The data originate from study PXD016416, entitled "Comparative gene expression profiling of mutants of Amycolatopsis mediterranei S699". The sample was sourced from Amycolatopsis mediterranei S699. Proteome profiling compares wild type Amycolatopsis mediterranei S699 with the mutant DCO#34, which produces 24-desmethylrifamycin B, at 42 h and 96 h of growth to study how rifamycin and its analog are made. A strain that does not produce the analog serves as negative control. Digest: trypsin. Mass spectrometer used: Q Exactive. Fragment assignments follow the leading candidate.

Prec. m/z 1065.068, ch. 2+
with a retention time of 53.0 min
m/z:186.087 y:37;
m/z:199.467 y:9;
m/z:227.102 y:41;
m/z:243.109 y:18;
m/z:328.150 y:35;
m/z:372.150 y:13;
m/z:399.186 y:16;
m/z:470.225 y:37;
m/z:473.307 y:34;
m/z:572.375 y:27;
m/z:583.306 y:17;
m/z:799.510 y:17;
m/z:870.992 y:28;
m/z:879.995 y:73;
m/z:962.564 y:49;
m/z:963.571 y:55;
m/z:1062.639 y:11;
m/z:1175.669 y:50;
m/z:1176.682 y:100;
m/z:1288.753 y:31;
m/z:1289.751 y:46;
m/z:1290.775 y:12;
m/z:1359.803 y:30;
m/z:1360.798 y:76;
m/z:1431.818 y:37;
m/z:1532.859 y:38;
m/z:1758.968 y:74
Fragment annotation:
473.307 y5+
572.375 y6+ +V
799.510 y8+ +QV
962.564 y9+ +Y
1175.669 y11+ +NV
1288.753 y12+ +I
1359.803 y13+ +A
186.087 b2+ +AN
243.109 b3+ +G
372.150 b4+ +E
328.150 internal-PET
399.186 internal-PETA
470.225 internal-PETAA
583.306 internal-PETAAI
963.571 y9+ iso1
1289.751 y12+ iso1
Likeliest peptide: ANGEPETAAINVYQVVGGVIK
Assignment confidence: secure
Not ruled out: none close
Molecular formula: C94H153N25O31
Calculated mass: 2128.1164 Da
Bonds covered: 10 of 20
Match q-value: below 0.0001
Protein's organism: Amycolatopsis mediterranei
Precursor neutral mass: 2128.121 Da
Order taken from the database: A1-N2, P5-A8, N11-V12, Q14-V15, G17-K21